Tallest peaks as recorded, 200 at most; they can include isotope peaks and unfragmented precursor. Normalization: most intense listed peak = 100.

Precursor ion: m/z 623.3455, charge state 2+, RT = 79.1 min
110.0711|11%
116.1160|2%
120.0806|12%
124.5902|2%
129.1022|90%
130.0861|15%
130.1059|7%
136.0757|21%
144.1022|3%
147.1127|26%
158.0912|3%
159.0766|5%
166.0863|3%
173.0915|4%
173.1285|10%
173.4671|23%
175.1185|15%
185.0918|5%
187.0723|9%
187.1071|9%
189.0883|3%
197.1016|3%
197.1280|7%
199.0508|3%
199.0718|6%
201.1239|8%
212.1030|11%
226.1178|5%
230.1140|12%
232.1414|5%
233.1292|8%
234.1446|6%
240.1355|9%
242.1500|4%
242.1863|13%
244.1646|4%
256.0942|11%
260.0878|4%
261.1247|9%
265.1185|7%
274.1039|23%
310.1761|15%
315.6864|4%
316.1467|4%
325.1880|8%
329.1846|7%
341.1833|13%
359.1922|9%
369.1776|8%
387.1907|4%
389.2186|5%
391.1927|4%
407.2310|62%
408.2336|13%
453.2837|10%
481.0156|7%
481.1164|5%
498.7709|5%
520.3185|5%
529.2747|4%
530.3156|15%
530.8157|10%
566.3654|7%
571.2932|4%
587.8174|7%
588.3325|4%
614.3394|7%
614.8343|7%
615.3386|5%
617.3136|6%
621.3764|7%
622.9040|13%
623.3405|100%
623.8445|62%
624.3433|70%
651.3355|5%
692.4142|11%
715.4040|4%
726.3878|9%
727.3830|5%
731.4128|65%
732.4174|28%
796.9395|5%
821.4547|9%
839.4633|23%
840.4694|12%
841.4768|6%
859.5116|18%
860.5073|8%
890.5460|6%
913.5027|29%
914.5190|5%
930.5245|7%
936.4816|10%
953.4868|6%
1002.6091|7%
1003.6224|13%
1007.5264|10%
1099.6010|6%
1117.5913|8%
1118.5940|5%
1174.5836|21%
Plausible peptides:
- ADSLKPNIPYK, probability 99%
Formula: C57H92N14O17 | Precursor error: -0.0 ppm | Matched intensity: 45% | Cleavages seen: 9 of 10 | From protein: Afadin (AFDN, P55196) | Residues: 254-264 | Protein's organism: Homo sapiens | Specificity: one end was not made by the enzyme
Assigned peaks:
y1-H2O 129.1022
y1-NH3 130.0861
y1-H2O iso1 130.1059
imm. Y 136.0757
y1 147.1127
a2 159.0766
b2 187.0723
b3-H2O 256.0942
b3 274.1039
y2 310.1761
internal PNI 325.1880
a4 359.1922
b4-H2O 369.1776
b4 387.1907
y3-H2O 389.2186
y3 407.2310
y3 iso1 408.2336
internal LKPN 453.2837
y4 520.3185
y9 2+ 530.3156
y9 2+ iso1 530.8157
y10 2+ 587.8174
precursor-H2O 2+ 614.3394
precursor-NH3 2+ 614.8343
precursor-NH3 2+ iso1 615.3386
b7 726.3878
y6 731.4128
y6 iso1 732.4174
b8-H2O 821.4547
b8 839.4633
b8 iso1 840.4694
b8 iso2 841.4768
y7 859.5116
y7 iso1 860.5073
b10 1099.6010

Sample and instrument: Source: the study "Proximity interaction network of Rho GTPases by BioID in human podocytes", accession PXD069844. Sample origin: Homo sapiens. Experimental condition: material: immortalized podocytes, streptavidin pulldown; treatment: BioID bait Rac1; genotype: nucleotide-free mutant. Digest: trypsin. The mass spectrometer was Orbitrap Fusion.